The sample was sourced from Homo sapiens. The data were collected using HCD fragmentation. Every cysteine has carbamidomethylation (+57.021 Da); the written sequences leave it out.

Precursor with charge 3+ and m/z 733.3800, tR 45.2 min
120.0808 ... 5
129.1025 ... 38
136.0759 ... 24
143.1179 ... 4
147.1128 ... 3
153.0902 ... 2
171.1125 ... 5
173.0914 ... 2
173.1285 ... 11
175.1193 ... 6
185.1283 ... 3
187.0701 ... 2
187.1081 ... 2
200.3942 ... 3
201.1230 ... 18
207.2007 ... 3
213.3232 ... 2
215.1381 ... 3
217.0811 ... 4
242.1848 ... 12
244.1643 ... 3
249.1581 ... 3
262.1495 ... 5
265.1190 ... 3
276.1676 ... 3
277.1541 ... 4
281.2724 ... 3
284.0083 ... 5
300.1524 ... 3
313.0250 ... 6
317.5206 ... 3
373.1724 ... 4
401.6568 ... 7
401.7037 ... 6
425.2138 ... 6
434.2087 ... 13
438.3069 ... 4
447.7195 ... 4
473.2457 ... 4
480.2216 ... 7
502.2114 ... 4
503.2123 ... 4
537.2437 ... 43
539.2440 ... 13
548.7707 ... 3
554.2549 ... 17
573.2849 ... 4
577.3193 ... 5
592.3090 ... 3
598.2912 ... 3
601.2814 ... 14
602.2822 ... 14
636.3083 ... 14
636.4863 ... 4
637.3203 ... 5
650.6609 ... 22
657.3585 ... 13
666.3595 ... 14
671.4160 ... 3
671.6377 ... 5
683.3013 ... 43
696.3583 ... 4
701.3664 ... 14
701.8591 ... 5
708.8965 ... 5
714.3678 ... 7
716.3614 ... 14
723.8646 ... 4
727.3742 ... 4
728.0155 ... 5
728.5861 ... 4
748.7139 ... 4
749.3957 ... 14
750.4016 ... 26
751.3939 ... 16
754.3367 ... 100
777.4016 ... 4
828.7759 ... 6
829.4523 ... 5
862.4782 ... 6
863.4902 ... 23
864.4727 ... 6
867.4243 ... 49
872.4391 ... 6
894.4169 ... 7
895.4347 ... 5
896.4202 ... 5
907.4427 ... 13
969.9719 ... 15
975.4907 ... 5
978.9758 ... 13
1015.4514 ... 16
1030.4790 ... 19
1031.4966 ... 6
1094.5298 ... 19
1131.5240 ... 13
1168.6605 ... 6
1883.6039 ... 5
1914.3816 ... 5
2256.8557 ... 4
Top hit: IKPVLTQESATYIAEEYSR (very high)
Modifications: none | Molecular formula: C98H156N24O33 | Precursor mass error: -3.9 ppm | From protein: DNA replication licensing factor MCM3 (MCM3, P25205) | Location: 578-596 | Protein's organism: Homo sapiens | Observed mass: 2197.118 Da | Order taken from the database: I1-K2, P3-V4, L5-A10
Identified fragments: 175.12: y1; 262.15: y2; 425.21: y3; 554.25: y4; 683.30: y5; 754.34: y6; 867.42: y7; 434.21: y7^2; 1030.48: y8; 1131.52: y9; 978.98: y17^2; 242.18: b2; 438.31: b4; 1168.66: b11; 666.36: b12^2; 636.31: y11-H2O^2; 969.97: y17-H2O^2; 657.36: b12-H2O^2; 727.37: precursor-H2O^3; 136.08: imm Y